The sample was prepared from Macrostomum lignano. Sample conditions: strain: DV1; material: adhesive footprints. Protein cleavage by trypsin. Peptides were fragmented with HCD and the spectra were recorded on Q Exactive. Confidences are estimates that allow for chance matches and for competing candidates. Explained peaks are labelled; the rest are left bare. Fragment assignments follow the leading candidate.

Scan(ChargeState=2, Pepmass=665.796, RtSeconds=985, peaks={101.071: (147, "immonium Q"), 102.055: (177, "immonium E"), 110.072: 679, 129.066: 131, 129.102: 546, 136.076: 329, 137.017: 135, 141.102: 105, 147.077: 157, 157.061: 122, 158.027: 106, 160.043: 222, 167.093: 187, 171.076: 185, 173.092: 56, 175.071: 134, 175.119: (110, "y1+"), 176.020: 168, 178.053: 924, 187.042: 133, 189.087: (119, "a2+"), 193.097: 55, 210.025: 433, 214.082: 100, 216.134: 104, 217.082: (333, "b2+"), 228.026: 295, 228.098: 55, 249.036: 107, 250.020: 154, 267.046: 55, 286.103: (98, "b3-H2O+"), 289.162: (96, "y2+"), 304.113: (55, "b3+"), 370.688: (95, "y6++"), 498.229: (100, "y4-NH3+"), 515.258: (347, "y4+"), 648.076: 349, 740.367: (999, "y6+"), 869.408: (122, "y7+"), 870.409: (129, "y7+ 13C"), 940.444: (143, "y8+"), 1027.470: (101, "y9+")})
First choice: TDSSAEPQPENR
Confidence: 99%
Calculated mass: 1329.5797 Da
Bonds covered: 8 of 11
Observed mass: 1329.577 Da